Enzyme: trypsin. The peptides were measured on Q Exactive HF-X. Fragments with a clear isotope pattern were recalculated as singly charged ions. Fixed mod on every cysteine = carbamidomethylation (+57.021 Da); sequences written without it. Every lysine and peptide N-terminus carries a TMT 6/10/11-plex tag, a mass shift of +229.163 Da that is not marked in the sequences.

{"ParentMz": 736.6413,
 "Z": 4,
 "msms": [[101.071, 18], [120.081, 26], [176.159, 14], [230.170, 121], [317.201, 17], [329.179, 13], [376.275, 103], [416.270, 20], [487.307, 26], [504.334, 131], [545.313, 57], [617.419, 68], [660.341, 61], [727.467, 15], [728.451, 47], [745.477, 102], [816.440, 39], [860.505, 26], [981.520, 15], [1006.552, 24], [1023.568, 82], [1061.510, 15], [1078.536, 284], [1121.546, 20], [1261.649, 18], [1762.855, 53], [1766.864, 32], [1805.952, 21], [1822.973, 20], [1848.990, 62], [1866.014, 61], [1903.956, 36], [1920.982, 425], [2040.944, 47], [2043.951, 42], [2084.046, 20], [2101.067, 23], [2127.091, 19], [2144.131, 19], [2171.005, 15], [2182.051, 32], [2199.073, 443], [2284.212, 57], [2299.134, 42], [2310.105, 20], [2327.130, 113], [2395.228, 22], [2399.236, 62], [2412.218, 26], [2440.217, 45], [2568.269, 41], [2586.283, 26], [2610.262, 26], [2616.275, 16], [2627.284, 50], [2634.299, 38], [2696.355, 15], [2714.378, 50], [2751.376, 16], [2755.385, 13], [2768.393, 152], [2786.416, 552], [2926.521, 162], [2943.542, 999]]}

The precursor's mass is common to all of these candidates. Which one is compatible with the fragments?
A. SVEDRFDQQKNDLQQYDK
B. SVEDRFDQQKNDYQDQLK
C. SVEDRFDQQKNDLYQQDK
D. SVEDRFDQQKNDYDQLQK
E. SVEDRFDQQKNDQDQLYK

Final answer: D, SVEDRFDQQKNDYDQLQK. Series b and y, matched ions: 14 for A, 18 for B, 14 for C, 22 for D and 14 for E.

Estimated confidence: secure, 99%
Fragment matches: 2943.54 is p, 2199.07 is b14, 1920.98 is b12, 1078.54 is b7, 504.33 is y2, 230.17 is cleaved tag, 2327.13 is b15, 376.28 is y1, 745.48 is y4, 1023.57 is y6, 617.42 is y3, 2399.24 is y15, 1848.99 is y11-NH3, 660.34 is b4, 1866.01 is y11, 2284.21 is y14, 545.31 is b3, 728.45 is y4-NH3, 2440.22 is b16, 2299.13 is a15, 2568.27 is b17, 816.44 is b5, 1903.96 is b12-NH3, 2182.05 is b14-NH3, 487.31 is y2-NH3, 860.51 is y5, 2412.22 is a16, 120.08 is imm F, 1805.95 is b11, 2310.11 is b15-NH3, 2084.05 is b13, 416.27 is b2, 101.07 is imm Q, 317.20 is b1, 1061.51 is b7-NH3, 727.47 is y4-H2O